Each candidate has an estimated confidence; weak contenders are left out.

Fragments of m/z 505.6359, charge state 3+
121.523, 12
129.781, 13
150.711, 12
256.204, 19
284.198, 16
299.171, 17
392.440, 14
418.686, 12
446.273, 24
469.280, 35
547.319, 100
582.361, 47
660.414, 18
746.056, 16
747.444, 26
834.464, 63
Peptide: [+57.0215]-LIGQIVSSITASLR (confidence 70%); else other (confidence 30%)
Explained peaks: a2 at 256.204, b2 at 284.198, IGQ internal at 299.171, y4 at 446.273, b4 at 469.280, y5 at 547.319, b5 at 582.361, y6 at 660.414, y7 at 747.444, y8 at 834.464

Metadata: Organism: Rattus norvegicus. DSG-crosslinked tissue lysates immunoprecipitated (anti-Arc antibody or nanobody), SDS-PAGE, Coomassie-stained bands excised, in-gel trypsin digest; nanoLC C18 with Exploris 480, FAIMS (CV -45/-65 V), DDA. The proteins were cleaved with trypsin. MS instrument: Orbitrap Exploris 480 | fragmentation: HCD.